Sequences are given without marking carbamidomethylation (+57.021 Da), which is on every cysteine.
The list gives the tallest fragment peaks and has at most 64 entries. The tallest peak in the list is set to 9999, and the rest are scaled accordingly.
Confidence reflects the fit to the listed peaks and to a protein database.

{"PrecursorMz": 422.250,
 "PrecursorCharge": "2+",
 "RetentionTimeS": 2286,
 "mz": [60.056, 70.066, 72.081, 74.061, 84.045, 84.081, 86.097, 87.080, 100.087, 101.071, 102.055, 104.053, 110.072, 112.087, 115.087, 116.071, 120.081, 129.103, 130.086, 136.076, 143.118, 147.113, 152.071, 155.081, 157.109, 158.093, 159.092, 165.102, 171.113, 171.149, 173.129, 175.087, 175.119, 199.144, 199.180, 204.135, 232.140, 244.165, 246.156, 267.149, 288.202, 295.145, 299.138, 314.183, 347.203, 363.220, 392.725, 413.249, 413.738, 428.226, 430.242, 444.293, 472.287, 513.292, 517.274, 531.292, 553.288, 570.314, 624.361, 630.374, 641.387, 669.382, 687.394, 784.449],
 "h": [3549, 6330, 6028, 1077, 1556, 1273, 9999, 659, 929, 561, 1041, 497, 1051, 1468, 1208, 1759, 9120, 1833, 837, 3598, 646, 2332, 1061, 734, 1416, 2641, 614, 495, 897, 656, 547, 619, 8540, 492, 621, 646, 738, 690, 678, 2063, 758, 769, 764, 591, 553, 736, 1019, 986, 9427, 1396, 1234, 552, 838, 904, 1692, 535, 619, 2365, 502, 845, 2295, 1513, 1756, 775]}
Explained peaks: {"y1 +R": 175.119, "y4 +LGV": 444.293, "y5 +W": 630.374, "y6 +G": 687.394, "b4": 513.292, "b5 +G": 570.314, "b6 +V": 669.382, "y1-H2O": 157.109, "y1-NH3": 158.093, "y3-NH3": 314.183, "b5-NH3": 553.288, "a6": 641.387, "precursor-H2O(2+)": 413.249, "precursor-NH3(2+)": 413.738, "internal-LG-CO": 143.118, "internal-LG": 171.113, "V immonium": 72.081, "L/I immonium": 86.097, "R-NH3 immonium": 112.087, "W immonium": 159.092}
Peptide: RGWLGVR - 99%
Molecular formula: C38H62N14O8; Bonds covered: 6 of 6; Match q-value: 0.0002; Observed mass: 842.485 Da; Order not fixed by the main ion series: none

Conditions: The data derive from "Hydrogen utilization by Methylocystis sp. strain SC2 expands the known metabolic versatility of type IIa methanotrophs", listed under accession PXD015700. Sample from Methylocystis hydrogenophila. Recorded for this sample: strain: SC2; material: cells. Digestion was done with trypsin. Spectrometer: Q Exactive.